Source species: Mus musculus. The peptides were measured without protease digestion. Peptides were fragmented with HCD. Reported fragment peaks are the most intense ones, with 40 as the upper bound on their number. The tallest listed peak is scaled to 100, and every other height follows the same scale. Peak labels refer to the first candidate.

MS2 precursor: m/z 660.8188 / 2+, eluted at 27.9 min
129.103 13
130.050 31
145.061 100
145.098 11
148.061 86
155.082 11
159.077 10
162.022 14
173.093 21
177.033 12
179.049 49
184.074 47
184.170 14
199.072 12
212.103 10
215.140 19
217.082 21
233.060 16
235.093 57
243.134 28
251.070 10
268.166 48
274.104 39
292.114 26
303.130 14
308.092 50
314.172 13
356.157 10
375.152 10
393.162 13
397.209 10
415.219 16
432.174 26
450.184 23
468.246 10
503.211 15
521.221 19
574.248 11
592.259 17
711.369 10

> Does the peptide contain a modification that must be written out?
The answer is no.

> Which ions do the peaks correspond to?
int. GS 145.061
y1 148.061
y2 235.093
b3-H2O 268.166
y3-H2O 274.104
y1-H2O 130.050
int. LE 243.134
y5-H2O 432.174
y3 292.114
y5 450.184
b2 173.093
y2-H2O 217.082
int. TL 215.140
y6 521.221
y7 592.259
b4 415.219
y6-H2O 503.211
int. GTGS 303.130
int. LEA 314.172
y4 393.162
y7-H2O 574.248
a2 145.098
b2-H2O 155.082
int. GT 159.077
b8-H2O 711.369
y4-H2O 375.152
b4-H2O 397.209
b5-H2O 468.246

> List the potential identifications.
ATLEAGSVAAGTGSE (99%)

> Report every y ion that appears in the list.
y1, y2, y3, y4, y5, y6 and y7.

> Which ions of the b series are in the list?
b2 and b4.

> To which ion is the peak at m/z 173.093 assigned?
m/z 173.093 is labelled b2, which refers to the first 2 residues (AT), charge 1+.

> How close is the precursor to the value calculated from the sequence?
Compared with the calculated m/z (660.8175), the error amounts to +1.9 ppm.